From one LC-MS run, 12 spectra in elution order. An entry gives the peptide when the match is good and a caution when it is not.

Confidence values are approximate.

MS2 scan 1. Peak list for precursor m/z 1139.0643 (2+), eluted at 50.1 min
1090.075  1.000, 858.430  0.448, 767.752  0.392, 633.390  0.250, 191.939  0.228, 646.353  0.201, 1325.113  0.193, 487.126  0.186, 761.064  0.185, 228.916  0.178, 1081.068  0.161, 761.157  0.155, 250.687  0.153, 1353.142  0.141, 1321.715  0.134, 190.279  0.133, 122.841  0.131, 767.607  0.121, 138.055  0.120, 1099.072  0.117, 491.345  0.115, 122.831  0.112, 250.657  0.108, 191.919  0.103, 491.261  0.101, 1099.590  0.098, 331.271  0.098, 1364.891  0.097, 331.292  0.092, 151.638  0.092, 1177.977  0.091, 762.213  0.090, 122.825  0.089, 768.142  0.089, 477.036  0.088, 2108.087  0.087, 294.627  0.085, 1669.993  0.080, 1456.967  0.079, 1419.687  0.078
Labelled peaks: 646.353 [y6], 858.430 [y8], 633.390 [b3], 1419.687 [b10], 1321.715 [b10-H3PO4], 1090.075 [prec-H3PO4++]
Candidate peptides:
  [TMTpro]-SLQPPPGRS[Phospho]DPDLSSSPR (confidence 60%)
  anything else (confidence 40%)
Observed mass: 2276.114 Da

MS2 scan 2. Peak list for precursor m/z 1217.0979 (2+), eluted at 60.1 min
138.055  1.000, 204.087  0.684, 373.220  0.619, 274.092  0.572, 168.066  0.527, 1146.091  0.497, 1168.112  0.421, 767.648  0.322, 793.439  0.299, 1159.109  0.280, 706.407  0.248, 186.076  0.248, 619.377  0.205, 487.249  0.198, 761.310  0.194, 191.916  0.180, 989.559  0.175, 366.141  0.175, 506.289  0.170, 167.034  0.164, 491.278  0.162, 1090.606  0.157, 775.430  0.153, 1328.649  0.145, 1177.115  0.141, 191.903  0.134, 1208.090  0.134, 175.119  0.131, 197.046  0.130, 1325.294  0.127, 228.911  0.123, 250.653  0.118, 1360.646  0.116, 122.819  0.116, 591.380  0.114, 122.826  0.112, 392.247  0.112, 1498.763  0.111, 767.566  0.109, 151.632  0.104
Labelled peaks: 175.119 [y1], 373.220 [y3], 392.247 [b1], 506.289 [b2], 619.377 [b3], 706.407 [b4], 793.439 [b5], 989.559 [b7], 1090.606 [b8], 775.430 [b5-H2O], 591.380 [a3], 1168.112 [prec-H3PO4++], 1208.090 [prec-H2O++]
Candidate peptides:
  [TMTpro]-SNISSPVTPTAASSSSTT[Phospho]PTR (confidence 35%)
  [TMTpro]-SNISSPVTPTAAS[Phospho]SSSTTPTR (confidence 10%)
  [TMTpro]-SNISSPVTPTAASS[Phospho]SSTTPTR (confidence 10%)
  [TMTpro]-SNISSPVTPTAASSS[Phospho]STTPTR (confidence 10%)
  anything else (confidence 35%)
Observed mass: 2432.181 Da

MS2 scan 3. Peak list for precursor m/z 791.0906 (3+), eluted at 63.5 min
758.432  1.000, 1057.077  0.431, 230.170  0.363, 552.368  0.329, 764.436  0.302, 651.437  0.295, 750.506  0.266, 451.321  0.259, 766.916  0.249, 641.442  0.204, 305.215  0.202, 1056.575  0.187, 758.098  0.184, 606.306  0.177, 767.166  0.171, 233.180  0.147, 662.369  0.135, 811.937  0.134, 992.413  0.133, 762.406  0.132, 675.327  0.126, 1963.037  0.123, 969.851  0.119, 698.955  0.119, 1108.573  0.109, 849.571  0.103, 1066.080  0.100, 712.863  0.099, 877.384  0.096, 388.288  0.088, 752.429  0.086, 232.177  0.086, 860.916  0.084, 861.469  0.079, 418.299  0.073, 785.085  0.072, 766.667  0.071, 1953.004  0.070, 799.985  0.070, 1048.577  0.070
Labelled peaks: 451.321 [y1], 552.368 [y2], 651.437 [y3], 750.506 [y4], 849.571 [y5], 641.442 [y6++], 698.955 [y7++], 799.985 [y9++], 606.306 [b3], 860.916 [b10++], 675.327 [b4-H3PO4], 877.384 [b6-H3PO4], 992.413 [b7-H3PO4], 712.863 [b8-H3PO4++], 811.937 [b10-H3PO4++], 861.469 [b11-H3PO4++], 758.432 [prec-H3PO4+++], 785.085 [prec-H2O+++], 305.215 [cleaved tag]
Candidate peptides:
  [TMTpro]-GEDS[Phospho]SDDK[TMTpro]VVVTK[TMTpro] (confidence 95%)
Modifications: a TMTpro tag on the N-terminus, phosphorylation on S4, a TMTpro tag on K8 and a TMTpro tag on K13
Explained intensity: 54%
Observed mass: 2370.250 Da
Stretches of unproven order: G1-D3, S5-D6

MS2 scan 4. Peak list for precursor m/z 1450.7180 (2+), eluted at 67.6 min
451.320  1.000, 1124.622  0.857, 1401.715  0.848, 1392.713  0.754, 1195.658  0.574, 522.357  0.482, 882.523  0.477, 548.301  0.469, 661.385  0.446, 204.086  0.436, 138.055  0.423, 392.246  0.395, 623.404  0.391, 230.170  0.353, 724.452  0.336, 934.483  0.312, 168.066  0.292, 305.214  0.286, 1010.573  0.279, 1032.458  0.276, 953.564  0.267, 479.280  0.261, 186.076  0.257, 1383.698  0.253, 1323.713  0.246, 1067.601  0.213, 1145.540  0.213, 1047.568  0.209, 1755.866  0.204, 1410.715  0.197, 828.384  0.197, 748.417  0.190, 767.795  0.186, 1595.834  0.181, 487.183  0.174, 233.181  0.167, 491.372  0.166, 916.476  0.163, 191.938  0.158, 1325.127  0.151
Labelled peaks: 451.320 [y1], 522.357 [y2], 623.404 [y3], 724.452 [y4], 882.523 [y6], 953.564 [y7], 1010.573 [y8], 1067.601 [y9], 1124.622 [y10], 1195.658 [y11], 1323.713 [y12], 1595.834 [y15], 1755.866 [y16], 392.246 [b1], 479.280 [b2], 1032.458 [b7], 1145.540 [b8], 548.301 [b3-H3PO4], 661.385 [b4-H3PO4], 748.417 [b5-H3PO4], 828.384 [b5-H2O], 934.483 [b7-H3PO4], 1047.568 [b8-H3PO4], 1401.715 [prec-H3PO4++], 305.214 [cleaved tag]
Candidate peptides:
  [TMTpro]-SSS[Phospho]ISGEIC[Carbamidomethyl]GSQQAGGGAGTTTAK[TMTpro] (confidence 85%)
  anything else (confidence 15%)
Modifications: a TMTpro tag on the N-terminus, phosphorylation on S3, carbamidomethylation on C9 and a TMTpro tag on K24
Explained intensity: 70%
Observed mass: 2899.421 Da
Stretches of unproven order: S3-E7, G10-Q12, G19-T20

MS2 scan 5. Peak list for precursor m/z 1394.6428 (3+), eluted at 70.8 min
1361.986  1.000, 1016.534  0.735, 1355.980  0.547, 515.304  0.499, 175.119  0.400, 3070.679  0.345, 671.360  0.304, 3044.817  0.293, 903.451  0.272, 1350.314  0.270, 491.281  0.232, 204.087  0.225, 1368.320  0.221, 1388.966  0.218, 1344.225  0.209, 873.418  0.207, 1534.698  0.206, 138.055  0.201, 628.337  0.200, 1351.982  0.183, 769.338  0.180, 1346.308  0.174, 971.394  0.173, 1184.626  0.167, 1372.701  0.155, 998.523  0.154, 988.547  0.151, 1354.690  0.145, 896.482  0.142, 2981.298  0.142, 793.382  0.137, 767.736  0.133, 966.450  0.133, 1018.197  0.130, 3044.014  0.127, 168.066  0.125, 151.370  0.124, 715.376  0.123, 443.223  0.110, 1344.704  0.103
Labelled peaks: 175.119 [y1], 515.304 [y4], 769.338 [y6], 971.394 [y8], 491.281 [b2], 628.337 [b3], 715.376 [b4], 903.451 [b6], 1016.534 [b7], 1184.626 [b9], 1372.701 [b11], 671.360 [y6-H3PO4], 873.418 [y8-H3PO4], 966.450 [y18-H3PO4++], 1534.698 [y30-H3PO4++], 443.223 [b6-H2O++], 998.523 [b7-H2O], 1354.690 [b11-H2O], 1344.704 [a11], 1361.986 [prec-H3PO4+++], 1388.966 [prec-NH3+++]
Candidate peptides:
  [TMTpro]-GEHSSTLPASTPSYTSGTSPTSLSSLEEDSDSS[Phospho]PSRR (confidence 85%)
  [TMTpro]-GEHSSTLPASTPSYTSGTSPTSLSSLEEDSDS[Phospho]SPSRR (confidence 5%)
Modifications: a TMTpro tag on the N-terminus and phosphorylation on S33
Explained intensity: 60%
Observed mass: 4180.907 Da
Stretches of unproven order: G1-E2, S5-T6, P8-A9, S10-T11, P12-D29, S30-D31, S32-S33, P34-R36

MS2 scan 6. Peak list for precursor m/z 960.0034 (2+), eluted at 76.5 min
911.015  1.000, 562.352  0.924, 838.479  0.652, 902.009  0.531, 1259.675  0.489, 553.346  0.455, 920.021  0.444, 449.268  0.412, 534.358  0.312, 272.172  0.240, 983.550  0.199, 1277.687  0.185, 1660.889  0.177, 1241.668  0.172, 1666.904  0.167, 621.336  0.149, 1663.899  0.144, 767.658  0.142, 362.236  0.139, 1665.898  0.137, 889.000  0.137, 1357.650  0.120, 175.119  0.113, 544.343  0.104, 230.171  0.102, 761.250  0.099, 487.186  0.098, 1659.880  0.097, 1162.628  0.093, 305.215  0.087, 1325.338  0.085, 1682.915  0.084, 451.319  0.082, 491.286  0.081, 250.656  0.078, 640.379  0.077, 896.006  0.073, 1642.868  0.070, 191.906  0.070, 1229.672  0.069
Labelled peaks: 175.119 [y1], 272.172 [y2], 553.346 [y5], 640.379 [y6], 838.479 [y8], 1357.650 [y13], 362.236 [b1], 449.268 [b2], 562.352 [b3], 1162.628 [y12-H3PO4], 1259.675 [y13-H3PO4], 544.343 [b3-H2O], 983.550 [b8-H3PO4], 534.358 [a3], 911.015 [prec-H3PO4++], 305.215 [cleaved tag]
Candidate peptides:
  [TMTpro]-GSLPPASS[Phospho]PTSPALPR (confidence 75%)
  [TMTpro]-GSLPPAS[Phospho]SPTSPALPR (confidence 20%)
Observed mass: 1917.992 Da

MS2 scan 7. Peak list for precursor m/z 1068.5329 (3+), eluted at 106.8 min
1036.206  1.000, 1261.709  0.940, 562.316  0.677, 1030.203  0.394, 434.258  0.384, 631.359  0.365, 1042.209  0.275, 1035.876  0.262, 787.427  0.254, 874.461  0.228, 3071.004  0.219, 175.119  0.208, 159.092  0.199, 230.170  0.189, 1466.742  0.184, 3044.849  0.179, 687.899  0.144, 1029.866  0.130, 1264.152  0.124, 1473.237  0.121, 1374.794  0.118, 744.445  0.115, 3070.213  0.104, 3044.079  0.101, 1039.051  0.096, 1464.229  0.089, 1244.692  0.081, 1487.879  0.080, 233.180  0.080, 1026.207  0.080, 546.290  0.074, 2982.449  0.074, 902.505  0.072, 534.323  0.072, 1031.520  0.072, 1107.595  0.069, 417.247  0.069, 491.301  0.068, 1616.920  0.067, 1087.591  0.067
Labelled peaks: 175.119 [y1], 417.247 [y3], 546.290 [y4], 1261.709 [y8], 631.359 [y8++], 1374.794 [y9], 687.899 [y9++], 1487.879 [y10], 744.445 [y10++], 1616.920 [y11], 434.258 [b1], 562.316 [b2], 787.427 [b4], 874.461 [b5], 1244.692 [y8-NH3], 534.323 [a2], 1035.876 [prec-H3PO4+++], 159.092 [immonium W]
Candidate peptides:
  [TMTpro]-EQPQSSS[Phospho]GESWELLPGK[TMTpro]EELER (confidence 35%)
  [TMTpro]-EQPQSS[Phospho]SGESWELLPGK[TMTpro]EELER (confidence 35%)
  [TMTpro]-EQPQSSSGES[Phospho]WELLPGK[TMTpro]EELER (confidence 25%)
Observed mass: 3202.577 Da

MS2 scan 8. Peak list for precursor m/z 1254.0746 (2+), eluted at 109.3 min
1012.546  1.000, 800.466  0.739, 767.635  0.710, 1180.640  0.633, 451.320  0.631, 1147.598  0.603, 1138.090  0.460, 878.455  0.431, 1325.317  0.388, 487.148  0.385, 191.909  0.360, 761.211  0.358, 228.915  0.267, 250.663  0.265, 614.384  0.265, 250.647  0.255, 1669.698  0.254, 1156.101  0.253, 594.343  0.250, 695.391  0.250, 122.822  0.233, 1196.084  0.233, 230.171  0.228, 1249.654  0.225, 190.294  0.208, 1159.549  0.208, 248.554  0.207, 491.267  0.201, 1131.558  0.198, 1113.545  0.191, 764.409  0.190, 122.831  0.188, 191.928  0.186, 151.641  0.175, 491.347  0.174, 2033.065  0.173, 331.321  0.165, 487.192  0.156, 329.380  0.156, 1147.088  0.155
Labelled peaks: 451.320 [y1], 614.384 [y2], 800.466 [y3], 1012.546 [y5], 1180.640 [y7], 594.343 [b3], 695.391 [b4], 1249.654 [y8-H3PO4], 764.409 [b5-H3PO4], 878.455 [b6-H3PO4]
Candidate peptides:
  [TMTpro]-TTSTS[Phospho]NPSS[Phospho]PAPDWYK[TMTpro] (confidence 85%)
  [TMTpro]-TTSTSNPS[Phospho]S[Phospho]PAPDWYK[TMTpro] (confidence 10%)
Modifications: a TMTpro tag on the N-terminus, phosphorylation on S5, phosphorylation on S9 and a TMTpro tag on K16
Explained intensity: 37%
Observed mass: 2506.135 Da
Stretches of unproven order: T1-S3, S5-S9, P10-A11, P12-D13

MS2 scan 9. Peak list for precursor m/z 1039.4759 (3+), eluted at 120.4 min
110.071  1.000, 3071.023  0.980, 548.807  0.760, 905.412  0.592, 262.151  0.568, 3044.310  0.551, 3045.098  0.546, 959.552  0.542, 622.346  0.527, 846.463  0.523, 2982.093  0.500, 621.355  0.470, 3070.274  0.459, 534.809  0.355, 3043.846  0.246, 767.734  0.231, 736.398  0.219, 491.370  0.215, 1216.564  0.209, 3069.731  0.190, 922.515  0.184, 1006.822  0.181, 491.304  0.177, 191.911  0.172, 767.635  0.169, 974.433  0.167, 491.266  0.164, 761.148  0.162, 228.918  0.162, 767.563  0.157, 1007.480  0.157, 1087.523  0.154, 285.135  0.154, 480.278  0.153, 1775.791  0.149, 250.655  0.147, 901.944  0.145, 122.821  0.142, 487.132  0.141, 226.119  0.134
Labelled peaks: 262.151 [y2], 905.412 [y8], 621.355 [b3], 846.463 [b5], 959.552 [b6], 548.807 [b7++], 622.346 [b8++], 736.398 [b10++], 901.944 [b13++], 974.433 [y9-H3PO4], 1087.523 [y10-H3PO4], 1216.564 [y11-H3PO4], 1775.791 [y16-H3PO4], 1006.822 [prec-H3PO4+++], 226.119 [internal-PQ], 285.135 [internal-HF], 110.071 [immonium H]
Candidate peptides:
  [TMTpro]-SQTPQLHFLDTDDEIS[Phospho]PTSWGDSR (confidence 90%)
Modifications: a TMTpro tag on the N-terminus and phosphorylation on S16
Explained intensity: 51%
Observed mass: 3115.406 Da
Stretches of unproven order: S1-T3, P4-Q5, L9-D10, T11-D13, E14-S16, P17-D22, S23-R24

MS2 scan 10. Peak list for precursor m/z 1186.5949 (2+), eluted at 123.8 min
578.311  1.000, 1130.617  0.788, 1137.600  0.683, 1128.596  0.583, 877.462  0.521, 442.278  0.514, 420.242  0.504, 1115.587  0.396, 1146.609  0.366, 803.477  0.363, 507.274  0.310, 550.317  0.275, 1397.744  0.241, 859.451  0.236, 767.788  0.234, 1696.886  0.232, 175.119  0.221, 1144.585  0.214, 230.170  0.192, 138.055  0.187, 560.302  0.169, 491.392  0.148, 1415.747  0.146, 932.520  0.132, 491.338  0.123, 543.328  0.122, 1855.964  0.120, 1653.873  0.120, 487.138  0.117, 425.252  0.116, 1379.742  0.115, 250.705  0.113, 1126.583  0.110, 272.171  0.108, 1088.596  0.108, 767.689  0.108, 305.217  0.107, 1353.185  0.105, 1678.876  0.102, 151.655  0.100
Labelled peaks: 175.119 [y1], 442.278 [y4], 543.328 [y5], 803.477 [y7], 932.520 [y8], 1130.617 [y10], 420.242 [b1], 507.274 [b2], 578.311 [b3], 877.462 [b6], 425.252 [y4-NH3], 1397.744 [y13-H3PO4], 1696.886 [y16-H3PO4], 560.302 [b3-H2O], 859.451 [b6-H2O], 1144.585 [b9-H3PO4], 550.317 [a3], 1137.600 [prec-H3PO4++], 305.217 [cleaved tag]
Candidate peptides:
  [TMTpro]-DSAPTTPTS[Phospho]PTEFLTPGLR (confidence 85%)
  [TMTpro]-DSAPTTPT[Phospho]SPTEFLTPGLR (confidence 5%)
Modifications: a TMTpro tag on the N-terminus and phosphorylation on S9
Explained intensity: 65%
Observed mass: 2371.175 Da
Stretches of unproven order: P4-T6, P7-S9, P10-T11, F13-L14, P16-L18

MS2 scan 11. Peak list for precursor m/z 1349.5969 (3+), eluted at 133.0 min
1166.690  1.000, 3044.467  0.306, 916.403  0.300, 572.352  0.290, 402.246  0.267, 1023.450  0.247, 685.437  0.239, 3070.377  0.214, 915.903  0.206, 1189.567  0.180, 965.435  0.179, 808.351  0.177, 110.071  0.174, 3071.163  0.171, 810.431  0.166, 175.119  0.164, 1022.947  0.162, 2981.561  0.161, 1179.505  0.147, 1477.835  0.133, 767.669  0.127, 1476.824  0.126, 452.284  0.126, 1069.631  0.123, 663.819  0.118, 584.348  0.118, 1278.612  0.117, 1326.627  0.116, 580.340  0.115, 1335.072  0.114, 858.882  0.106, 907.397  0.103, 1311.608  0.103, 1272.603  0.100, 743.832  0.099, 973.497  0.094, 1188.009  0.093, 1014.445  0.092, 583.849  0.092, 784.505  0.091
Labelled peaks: 175.119 [y1], 402.246 [y4], 572.352 [y6], 685.437 [y7], 784.505 [y8], 1069.631 [y11], 1166.690 [y12], 583.849 [y12++], 452.284 [b1], 580.340 [b2], 810.431 [b4], 973.497 [b5], 1189.567 [b7], 1326.627 [b8], 663.819 [b8++], 743.832 [b9++], 808.351 [b10++], 858.882 [b11++], 915.903 [b12++], 965.435 [b13++], 1022.947 [b14++], 1476.824 [y16-H3PO4], 907.397 [b12-NH3++], 1014.445 [b14-NH3++], 1188.009 [b18-H3PO4++], 110.071 [immonium H], 584.348 [y12++ isotope], 916.403 [b12++ isotope], 1023.450 [b14++ isotope], 1477.835 [y16-H3PO4 isotope]
Candidate peptides:
  [TMTpro]-FQTEYSEHC[Carbamidomethyl]ETNVDSSSS[Phospho]PSGS[Phospho]PPTSVLGLGGLR (confidence 65%)
  [TMTpro]-FQTEYSEHC[Carbamidomethyl]ETNVDSS[Phospho]SSPSGS[Phospho]PPTSVLGLGGLR (confidence 10%)
  [TMTpro]-FQTEYSEHC[Carbamidomethyl]ETNVDSSSS[Phospho]PS[Phospho]GSPPTSVLGLGGLR (confidence 5%)
  [TMTpro]-FQTEYSEHC[Carbamidomethyl]ETNVDSSS[Phospho]SPSGS[Phospho]PPTSVLGLGGLR (confidence 5%)
Observed mass: 4045.769 Da

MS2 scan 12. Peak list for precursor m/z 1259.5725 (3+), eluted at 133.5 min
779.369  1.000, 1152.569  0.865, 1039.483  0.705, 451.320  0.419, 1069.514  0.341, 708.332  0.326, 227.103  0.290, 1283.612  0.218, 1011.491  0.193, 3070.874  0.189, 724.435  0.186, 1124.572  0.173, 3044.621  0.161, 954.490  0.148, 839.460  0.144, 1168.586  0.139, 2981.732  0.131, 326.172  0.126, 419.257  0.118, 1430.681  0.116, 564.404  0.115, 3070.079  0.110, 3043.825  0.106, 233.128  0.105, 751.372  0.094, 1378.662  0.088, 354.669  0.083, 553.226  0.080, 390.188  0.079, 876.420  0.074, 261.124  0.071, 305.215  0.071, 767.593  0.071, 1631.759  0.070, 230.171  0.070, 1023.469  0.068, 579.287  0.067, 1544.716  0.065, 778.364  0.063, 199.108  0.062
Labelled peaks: 451.320 [y1], 564.404 [y2], 724.435 [y3], 839.460 [y4], 954.490 [y5], 1069.514 [y6], 1168.586 [y7], 1283.612 [y8], 1430.681 [y9], 1544.716 [y10], 1631.759 [y11], 1023.469 [y15++], 419.257 [b1], 579.287 [b2], 708.332 [b3], 779.369 [b4], 876.420 [b5], 1039.483 [b6], 1152.569 [b7], 1378.662 [b9], 751.372 [a4], 1011.491 [a6], 1124.572 [a7], 199.108 [internal-PT], 227.103 [internal-PE], 233.128 [internal-PY-CO], 261.124 [internal-PY], 326.172 [internal-PEV], 305.215 [cleaved tag]
Candidate peptides:
  [TMTpro]-NC[Carbamidomethyl]EAPYIPEVSS[Phospho]PTDTSNFDVDDDC[Carbamidomethyl]LK[TMTpro] (confidence 75%)
  [TMTpro]-NC[Carbamidomethyl]EAPYIPEVS[Phospho]SPTDTSNFDVDDDC[Carbamidomethyl]LK[TMTpro] (confidence 20%)
Observed mass: 3775.696 Da

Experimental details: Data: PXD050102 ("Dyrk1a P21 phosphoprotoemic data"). Organism of origin: Mus musculus. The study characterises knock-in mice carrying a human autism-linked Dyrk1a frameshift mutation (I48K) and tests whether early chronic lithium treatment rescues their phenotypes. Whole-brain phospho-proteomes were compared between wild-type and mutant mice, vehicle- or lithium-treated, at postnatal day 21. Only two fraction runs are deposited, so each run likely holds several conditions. Experimental condition: material: whole brain; time: postnatal day 21; extract: phosphopeptide immunoaffinity enrichment. The protease here was trypsin. Instrument: Orbitrap Fusion (fragmentation by HCD).